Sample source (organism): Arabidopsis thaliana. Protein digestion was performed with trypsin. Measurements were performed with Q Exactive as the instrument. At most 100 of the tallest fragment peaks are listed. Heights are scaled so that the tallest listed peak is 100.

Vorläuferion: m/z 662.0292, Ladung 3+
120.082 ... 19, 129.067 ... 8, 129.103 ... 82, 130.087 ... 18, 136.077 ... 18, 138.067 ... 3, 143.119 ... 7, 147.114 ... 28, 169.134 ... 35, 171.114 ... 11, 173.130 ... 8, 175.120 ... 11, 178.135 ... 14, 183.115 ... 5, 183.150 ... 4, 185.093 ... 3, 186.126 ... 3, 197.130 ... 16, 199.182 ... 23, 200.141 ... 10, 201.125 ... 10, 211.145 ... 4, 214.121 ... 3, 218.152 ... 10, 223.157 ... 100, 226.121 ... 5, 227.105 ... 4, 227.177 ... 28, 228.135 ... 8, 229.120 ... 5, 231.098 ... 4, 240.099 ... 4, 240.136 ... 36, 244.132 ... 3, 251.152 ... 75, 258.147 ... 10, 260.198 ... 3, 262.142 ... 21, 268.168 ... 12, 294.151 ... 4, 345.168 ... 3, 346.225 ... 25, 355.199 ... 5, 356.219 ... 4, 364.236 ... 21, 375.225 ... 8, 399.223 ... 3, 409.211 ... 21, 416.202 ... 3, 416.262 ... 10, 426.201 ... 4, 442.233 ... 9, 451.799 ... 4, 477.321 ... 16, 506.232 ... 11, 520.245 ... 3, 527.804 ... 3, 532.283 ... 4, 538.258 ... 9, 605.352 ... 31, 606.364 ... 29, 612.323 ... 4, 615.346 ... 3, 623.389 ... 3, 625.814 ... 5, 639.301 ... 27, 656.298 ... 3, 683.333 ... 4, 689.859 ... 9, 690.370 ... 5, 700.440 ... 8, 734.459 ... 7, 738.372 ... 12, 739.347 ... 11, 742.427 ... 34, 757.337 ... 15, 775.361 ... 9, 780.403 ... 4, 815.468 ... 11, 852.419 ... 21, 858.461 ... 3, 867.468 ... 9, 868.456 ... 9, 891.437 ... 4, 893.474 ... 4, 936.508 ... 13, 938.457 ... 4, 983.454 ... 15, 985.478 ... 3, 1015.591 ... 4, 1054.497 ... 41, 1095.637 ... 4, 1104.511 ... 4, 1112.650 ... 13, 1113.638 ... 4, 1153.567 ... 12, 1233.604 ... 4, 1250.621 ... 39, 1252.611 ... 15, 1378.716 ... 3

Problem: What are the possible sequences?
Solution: HILLEKPVAMNVTEFDK, confident, 99%

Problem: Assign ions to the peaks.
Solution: a2 (223.157), y1-H2O (129.103), b2 (251.152), y9 (1054.497), y11 (1250.621), int(EK-H2O) (240.136), int(PV-CO) (169.134), b5 (606.364), y1 (147.114), int(IL) (227.177), y5 (639.301), b3-H2O (346.225), int(IL-CO) (199.182), y7 (852.419), y2 (262.142), y3 (409.211), b3 (364.236), imm. F (120.082), y1-NH3 (130.087), int(PV) (197.130), b4 (477.321), y8 (983.454), y10 (1153.567), y6 (738.372), int(PVA) (268.168), int(VA) (171.114), int(EK) (258.147), int(VT) (201.125), b7^2+ (416.262), y15^2+ (867.468), y12^2+ (689.859), y4 (538.258), int(VT-CO) (173.130), b6 (734.459), int(VA-CO) (143.119), y11^2+ (625.814), int(VT-H2O) (183.115), int(EKP) (355.199), int(LLE) (356.219), y11-NH3 (1233.604), int(TE) (231.098), int(PVAMNV) (612.323), y12 (1378.716), b11-NH3^2+ (615.346), y2-H2O (244.132), y15-H2O^2+ (858.461), int(VAMN) (416.202), int(NV-CO) (186.126), int(NV) (214.121), y4-H2O (520.245)

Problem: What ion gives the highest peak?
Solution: The signal at m/z 223.157 corresponds to a2, namely the first 2 residues (HI), charge 1+, minus CO.

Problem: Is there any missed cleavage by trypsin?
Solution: None present.